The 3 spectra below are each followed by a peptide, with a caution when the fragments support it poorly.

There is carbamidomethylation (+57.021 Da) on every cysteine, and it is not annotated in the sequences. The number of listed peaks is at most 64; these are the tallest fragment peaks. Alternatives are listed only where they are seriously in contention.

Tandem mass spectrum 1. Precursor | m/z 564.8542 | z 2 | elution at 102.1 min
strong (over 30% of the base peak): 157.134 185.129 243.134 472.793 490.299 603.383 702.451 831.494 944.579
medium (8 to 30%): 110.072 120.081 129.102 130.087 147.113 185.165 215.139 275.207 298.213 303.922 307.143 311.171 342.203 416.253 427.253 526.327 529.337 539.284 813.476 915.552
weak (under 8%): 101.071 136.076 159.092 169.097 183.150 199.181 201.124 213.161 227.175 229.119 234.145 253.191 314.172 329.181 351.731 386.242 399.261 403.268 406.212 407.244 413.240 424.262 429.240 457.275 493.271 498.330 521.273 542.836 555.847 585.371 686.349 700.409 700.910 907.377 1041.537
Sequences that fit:
* ALLEVLSQKK (prob. 0.99)
Precursor mass error: +2.2 ppm
Share of listed intensity explained: 84%
Backbone bonds with an ion: 9 of 9
Residues the ladder does not order: none
Assigned peaks: 147.113 -> y1 | 275.207 -> y2 | 403.268 -> y3 | 490.299 -> y4 | 603.383 -> y5 | 702.451 -> y6 | 351.731 -> y6^2 | 831.494 -> y7 | 416.253 -> y7^2 | 944.579 -> y8 | 472.793 -> y8^2 | 529.337 -> y9^2 | 185.129 -> b2 | 298.213 -> b3 | 427.253 -> b4 | 526.327 -> b5 | 129.102 -> y1-18 | 130.087 -> y1-17 | 386.242 -> y3-17 | 585.371 -> y5-18 | 407.244 -> y7-18^2 | 157.134 -> a2 | 399.261 -> a4 | 498.330 -> a5 | 555.847 -> precursor-18^2 | 185.165 -> VL-28 internal | 199.181 -> LL-28 internal | 201.124 -> LS internal | 213.161 -> VL internal | 215.139 -> LE-28 internal | 227.175 -> LL internal | 229.119 -> EV internal | 243.134 -> LE internal | 311.171 -> LSQ-18 internal | 329.181 -> LSQ internal | 342.203 -> LEV internal | 457.275 -> LSQK internal | 101.071 -> imm. Q

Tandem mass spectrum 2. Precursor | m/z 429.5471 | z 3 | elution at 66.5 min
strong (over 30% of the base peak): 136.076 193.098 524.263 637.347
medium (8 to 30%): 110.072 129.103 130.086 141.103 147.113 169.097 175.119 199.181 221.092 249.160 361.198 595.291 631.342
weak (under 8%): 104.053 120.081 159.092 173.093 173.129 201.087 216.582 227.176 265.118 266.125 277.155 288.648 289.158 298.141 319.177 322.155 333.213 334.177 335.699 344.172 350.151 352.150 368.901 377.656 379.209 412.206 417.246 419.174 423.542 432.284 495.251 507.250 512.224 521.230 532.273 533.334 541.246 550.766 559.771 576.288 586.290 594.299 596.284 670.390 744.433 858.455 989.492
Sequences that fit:
* PAEMGMHTVSVK (prob. 0.99)
Precursor mass error: +2.8 ppm
Share of listed intensity explained: 24%
Backbone bonds with an ion: 10 of 11
Residues the ladder does not order: G5-M6
Assigned peaks: 147.113 -> y1 | 333.213 -> y3 | 432.284 -> y4 | 533.334 -> y5 | 670.390 -> y6 | 335.699 -> y6^2 | 858.455 -> y8 | 989.492 -> y9 | 495.251 -> y9^2 | 559.771 -> y10^2 | 595.291 -> y11^2 | 169.097 -> b2 | 298.141 -> b3 | 377.656 -> b7^2 | 521.230 -> b10^2 | 129.103 -> y1-18 | 130.086 -> y1-17 | 550.766 -> y10-18^2 | 586.290 -> y11-18^2 | 419.174 -> b8-18^2 | 512.224 -> b10-18^2 | 141.103 -> a2 | 423.542 -> precursor-18^3 | 104.053 -> imm. M | 110.072 -> imm. H

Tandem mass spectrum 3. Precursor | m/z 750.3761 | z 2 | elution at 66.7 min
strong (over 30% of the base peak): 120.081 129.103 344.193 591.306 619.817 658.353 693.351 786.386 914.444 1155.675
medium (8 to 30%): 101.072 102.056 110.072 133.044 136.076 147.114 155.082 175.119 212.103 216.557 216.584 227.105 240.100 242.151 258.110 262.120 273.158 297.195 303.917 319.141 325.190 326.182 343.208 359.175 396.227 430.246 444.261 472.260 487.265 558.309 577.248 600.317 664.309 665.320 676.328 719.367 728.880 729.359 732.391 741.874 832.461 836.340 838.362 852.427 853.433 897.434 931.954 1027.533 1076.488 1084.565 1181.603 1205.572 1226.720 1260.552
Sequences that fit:
* [Carbamyl]-AFGPGLQGGNAGSPAR (prob. 0.75)
* something else (prob. 0.25)
Assigned peaks: 175.119 -> y1 | 343.208 -> y3 | 430.246 -> y4 | 487.265 -> y5 | 729.359 -> y8 | 786.386 -> y9 | 914.444 -> y10 | 1027.533 -> y11 | 1181.603 -> y13 | 591.306 -> y13^2 | 619.817 -> y14^2 | 693.351 -> y15^2 | 262.120 -> b2 | 319.141 -> b3 | 326.182 -> y3-17 | 155.082 -> GP internal | 212.103 -> GPG internal | 242.151 -> LQ internal | 325.190 -> GPGL internal | 359.175 -> FGPG internal | 396.227 -> PGLQ internal | 101.072 -> imm. Q | 120.081 -> imm. F

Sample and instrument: The specimen is from Mus musculus. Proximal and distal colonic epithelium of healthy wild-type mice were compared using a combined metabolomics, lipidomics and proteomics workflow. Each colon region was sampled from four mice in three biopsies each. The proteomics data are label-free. Proteins were proteolysed with trypsin. Measured on Q Exactive HF-X (HCD).